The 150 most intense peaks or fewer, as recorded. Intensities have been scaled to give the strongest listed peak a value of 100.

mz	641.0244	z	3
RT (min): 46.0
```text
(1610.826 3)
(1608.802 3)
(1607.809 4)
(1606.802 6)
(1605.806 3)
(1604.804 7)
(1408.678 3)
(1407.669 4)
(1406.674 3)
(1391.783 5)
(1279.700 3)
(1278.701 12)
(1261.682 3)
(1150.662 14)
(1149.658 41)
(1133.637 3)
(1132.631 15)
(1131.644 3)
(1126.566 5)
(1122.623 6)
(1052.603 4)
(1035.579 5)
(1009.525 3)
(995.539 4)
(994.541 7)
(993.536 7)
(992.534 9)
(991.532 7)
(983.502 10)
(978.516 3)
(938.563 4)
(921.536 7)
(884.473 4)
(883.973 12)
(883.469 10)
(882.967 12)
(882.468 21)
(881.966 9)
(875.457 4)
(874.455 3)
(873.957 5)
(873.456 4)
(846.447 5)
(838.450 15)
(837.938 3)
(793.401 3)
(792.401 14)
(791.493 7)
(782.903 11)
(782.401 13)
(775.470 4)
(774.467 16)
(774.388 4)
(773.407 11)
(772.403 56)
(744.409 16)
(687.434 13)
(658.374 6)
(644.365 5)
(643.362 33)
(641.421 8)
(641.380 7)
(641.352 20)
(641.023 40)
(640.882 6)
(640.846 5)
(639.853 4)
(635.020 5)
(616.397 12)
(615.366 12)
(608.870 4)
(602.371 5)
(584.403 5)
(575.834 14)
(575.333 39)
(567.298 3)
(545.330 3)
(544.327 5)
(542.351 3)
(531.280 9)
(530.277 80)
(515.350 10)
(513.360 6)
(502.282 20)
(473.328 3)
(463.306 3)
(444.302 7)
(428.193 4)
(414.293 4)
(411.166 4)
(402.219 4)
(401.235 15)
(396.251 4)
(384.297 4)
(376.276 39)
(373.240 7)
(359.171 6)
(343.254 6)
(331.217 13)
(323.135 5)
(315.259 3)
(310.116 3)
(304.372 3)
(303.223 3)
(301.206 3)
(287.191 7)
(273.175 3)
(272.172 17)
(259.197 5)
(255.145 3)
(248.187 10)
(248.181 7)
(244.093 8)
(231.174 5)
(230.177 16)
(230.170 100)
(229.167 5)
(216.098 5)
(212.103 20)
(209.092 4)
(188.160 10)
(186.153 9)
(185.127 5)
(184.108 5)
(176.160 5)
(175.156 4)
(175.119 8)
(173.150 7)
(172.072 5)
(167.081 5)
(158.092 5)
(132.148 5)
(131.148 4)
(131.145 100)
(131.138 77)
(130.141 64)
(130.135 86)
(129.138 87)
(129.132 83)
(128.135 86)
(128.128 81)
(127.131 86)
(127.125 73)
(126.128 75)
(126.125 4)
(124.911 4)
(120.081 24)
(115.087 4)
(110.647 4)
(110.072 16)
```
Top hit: (tmt)-GNEIEPNFSATRK(tmt) - 99%
PTMs: a TMT 6/10/11-plex tag on the N-terminus and a TMT 6/10/11-plex tag on K13
Chemical formula: C78[13C]8H139N21[15N]2O26
Theoretical neutral mass: 1920.0471 Da
Bonds covered: 9 of 12
Protein: Arpin (ARPIN, Q7Z6K5)
Residues: 78-90
Taxon: Homo sapiens
Annotated peaks: cleaved tag (230.170), tag reporter (131.145), tag reporter (129.138), tag reporter (128.135), tag reporter (127.131), tag reporter (130.135), tag reporter (129.132), tag reporter (128.128), b3 (530.277), tag reporter (131.138), tag reporter (126.128), tag reporter (127.125), tag reporter (130.141), b5 (772.403), y8 (1149.658), precursor^3+ (641.023), y1 (376.276), y8^2+ (575.333), b4 (643.362), imm. F (120.081), int(PN) (212.103), precursor^3+ isotope (641.352), a3 (502.282), y5-NH3 (774.467), a5 (744.409), b2 (401.235), y8-NH3 (1132.631), y8 isotope (1150.662), y8^2+ isotope (575.834), y4-NH3 (687.434), y3-NH3 (616.397), y9 (1278.701), a4 (615.366), b5 isotope (773.407), y2-NH3 (515.350), b7 (983.502), b3 isotope (531.280), int(NE) (244.093), y6-NH3 (921.536), a2 (373.240), b1 (287.191), y5 (791.493), int(PNF) (359.171), cleaved tag isotope (231.174), int(PN-CO) (184.108), b4 isotope (644.365), tag reporter isotope (132.148), y7-NH3 (1035.579), y10 (1391.783), int(NE-CO) (216.098), a1 (259.197), precursor-H2O^3+ (635.020), tag reporter (126.125), y5-NH3 isotope (775.470), y5^2+ (396.251), y6 (938.563), y7 (1052.603), tag reporter (131.148), y9 isotope (1279.700), y9-NH3 (1261.682), y8-H2O (1131.644), y8-NH3 isotope (1133.637)

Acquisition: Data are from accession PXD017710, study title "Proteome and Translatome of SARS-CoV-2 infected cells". This one is from Homo sapiens. Experimental condition: run type: fraction series; material: cells; fraction: 4. Digestion was done with trypsin. Mass spectrometer Q Exactive HF, fragmentation HCD.